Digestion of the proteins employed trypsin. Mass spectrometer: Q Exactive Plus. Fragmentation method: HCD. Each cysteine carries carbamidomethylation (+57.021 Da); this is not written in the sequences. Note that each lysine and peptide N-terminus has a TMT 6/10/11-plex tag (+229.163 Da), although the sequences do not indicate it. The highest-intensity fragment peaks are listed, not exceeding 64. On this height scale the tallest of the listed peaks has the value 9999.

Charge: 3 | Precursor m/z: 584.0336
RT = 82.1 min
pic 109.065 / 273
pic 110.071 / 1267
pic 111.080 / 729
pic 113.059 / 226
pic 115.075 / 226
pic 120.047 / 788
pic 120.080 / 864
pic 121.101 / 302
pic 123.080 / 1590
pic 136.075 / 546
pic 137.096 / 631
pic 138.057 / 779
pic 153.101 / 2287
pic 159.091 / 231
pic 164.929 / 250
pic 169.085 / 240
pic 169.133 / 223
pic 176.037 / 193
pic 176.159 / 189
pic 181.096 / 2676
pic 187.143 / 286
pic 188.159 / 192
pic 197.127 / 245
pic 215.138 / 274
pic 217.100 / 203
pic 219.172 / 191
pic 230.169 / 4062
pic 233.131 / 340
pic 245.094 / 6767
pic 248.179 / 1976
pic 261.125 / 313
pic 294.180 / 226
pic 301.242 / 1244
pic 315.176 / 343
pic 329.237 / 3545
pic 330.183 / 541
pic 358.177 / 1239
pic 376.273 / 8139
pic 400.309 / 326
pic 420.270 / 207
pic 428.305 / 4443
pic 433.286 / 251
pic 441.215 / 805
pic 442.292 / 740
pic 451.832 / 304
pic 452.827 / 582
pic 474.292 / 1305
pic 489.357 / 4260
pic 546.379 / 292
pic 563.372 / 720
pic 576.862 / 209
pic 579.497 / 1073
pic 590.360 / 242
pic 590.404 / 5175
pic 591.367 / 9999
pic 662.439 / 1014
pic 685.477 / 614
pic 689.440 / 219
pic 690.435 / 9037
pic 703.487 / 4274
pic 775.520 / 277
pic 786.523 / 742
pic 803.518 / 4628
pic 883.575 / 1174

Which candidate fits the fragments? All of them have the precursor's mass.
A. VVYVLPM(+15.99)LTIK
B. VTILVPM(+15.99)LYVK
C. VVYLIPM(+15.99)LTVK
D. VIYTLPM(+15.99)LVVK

A
b and y ions matched: 10 for A, 2 for B, 4 for C and 2 for D.

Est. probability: 99%
Annotated peaks: 376.273 -> y1 | 489.357 -> y2 | 590.404 -> y3 | 703.487 -> y4 | 474.292 -> y6^2 | 329.237 -> b1 | 428.305 -> b2 | 591.367 -> b3 | 690.435 -> b4 | 803.518 -> b5 | 685.477 -> y4-18 | 786.523 -> y5-64 | 883.575 -> y6-64 | 442.292 -> y6-64^2 | 301.242 -> a1 | 400.309 -> a2 | 563.372 -> a3 | 662.439 -> a4 | 775.520 -> a5 | 187.143 -> internal LT-28 | 197.127 -> internal LT-18 | 215.138 -> internal LT | 217.100 -> internal PM(+15.99)-28 | 233.131 -> internal M(+15.99)L-28 | 245.094 -> internal PM(+15.99) | 261.125 -> internal M(+15.99)L | 358.177 -> internal LPM(+15.99) | 136.075 -> immonium Y | 230.169 -> cleaved tag